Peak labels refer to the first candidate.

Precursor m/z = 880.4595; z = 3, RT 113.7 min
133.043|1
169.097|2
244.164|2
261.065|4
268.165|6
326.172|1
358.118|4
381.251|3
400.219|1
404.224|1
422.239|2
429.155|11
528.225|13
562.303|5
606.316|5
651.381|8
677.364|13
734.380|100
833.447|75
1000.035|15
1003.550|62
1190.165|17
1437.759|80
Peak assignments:
immonium C(cam) 133.043
int. PA 169.097
b2 261.065
int. PAV 268.165
int. PID 326.172
b3 358.118
int. PAVL 381.251
y3 404.224
b4 429.155
b5 528.225
y5 606.316
y6 677.364
y7 734.380
y8 833.447
y19++ 1000.035
y10 1003.550
y23++ 1190.165
y14 1437.759
Likeliest peptide: (carb)-GC(cam)PAVLPIDHVYGTLGIVGATTTQR (prob. 90%)
Mods: carbamylation on the N-terminus and carbamidomethylation on C2
Bond coverage: 12 of 24
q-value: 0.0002
Neutral mass: 2638.357 Da
Stretches of unproven order: G1-C2, P7-V11, Y12-L15, G16-I17, T23-R25

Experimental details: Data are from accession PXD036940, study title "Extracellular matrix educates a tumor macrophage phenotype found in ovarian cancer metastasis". Material from Homo sapiens was analysed. Sample details: clinical group: ovarian cancer metastasis; extract: ECM enrichment, urea solubilization, trypsin digest. The protein sample was treated with trypsin for digestion. The peptides were measured on Q Exactive.